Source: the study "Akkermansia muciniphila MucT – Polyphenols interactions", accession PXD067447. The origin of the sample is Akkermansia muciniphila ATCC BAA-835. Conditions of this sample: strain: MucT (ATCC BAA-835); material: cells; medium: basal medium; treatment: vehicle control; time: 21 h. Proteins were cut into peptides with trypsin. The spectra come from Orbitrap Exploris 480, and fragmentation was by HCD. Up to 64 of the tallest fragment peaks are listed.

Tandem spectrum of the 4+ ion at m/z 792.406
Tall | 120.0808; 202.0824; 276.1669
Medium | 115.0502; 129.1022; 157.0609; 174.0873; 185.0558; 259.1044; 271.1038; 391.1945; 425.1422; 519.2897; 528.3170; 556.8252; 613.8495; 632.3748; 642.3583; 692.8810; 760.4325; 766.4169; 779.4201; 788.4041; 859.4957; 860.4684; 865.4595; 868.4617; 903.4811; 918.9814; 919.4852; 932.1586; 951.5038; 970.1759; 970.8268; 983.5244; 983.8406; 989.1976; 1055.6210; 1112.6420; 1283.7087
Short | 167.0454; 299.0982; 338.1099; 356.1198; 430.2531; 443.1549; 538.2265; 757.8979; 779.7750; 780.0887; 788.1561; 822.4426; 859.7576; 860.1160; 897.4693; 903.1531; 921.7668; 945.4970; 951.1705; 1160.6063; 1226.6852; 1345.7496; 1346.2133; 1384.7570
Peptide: SNGGGSLEEVRLMTGFFTGNGPVVQIKDTR 99%
Modified residues: none
Molecular formula: C136H220N40O45S
Backbone bonds with an ion: 22 of 29
Organism: Akkermansia muciniphila
Order not shown by the fragments: S1-N2, V10-M13, G15-F16, P22-V23, T29-R30
Interpreted peaks: 276.1669 y2 +TR | 391.1945 y3 +D | 519.2897 y4 +K | 632.3748 y5 +I | 760.4325 y6 +Q | 859.4957 y7 +V | 430.2531 y7++ | 1055.6210 y9 +PV | 528.3170 y9++ | 1112.6420 y10 +G | 556.8252 y10++ | 1226.6852 y11 +N | 613.8495 y11++ | 1283.7087 y12 +G | 642.3583 y12++ | 1384.7570 y13 +T | 692.8810 y13++ | 766.4169 y14++ +F | 868.4617 y16++ +GF | 918.9814 y17++ +T | 779.4201 y21+++ | 822.4426 y22+++ +E | 865.4595 y23+++ +E | 903.1531 y24+++ +L | 932.1586 y25+++ +S | 951.1705 y26+++ +G | 970.1759 y27+++ +G | 202.0824 b2 +SN | 259.1044 b3 +G | 757.8979 y14-NH3++ | 185.0558 b2-NH3 | 299.0982 b4-NH3 | 356.1198 b5-NH3 | 443.1549 b6-NH3 | 174.0873 a2 | 788.1561 precursor-NH3++++ | 115.0502 int GG | 120.0808 imm F | 788.4041 precursor-NH3++++ iso1 | 903.4811 y24+++ iso1 | 919.4852 y17++ iso1 | 951.5038 y26+++ iso1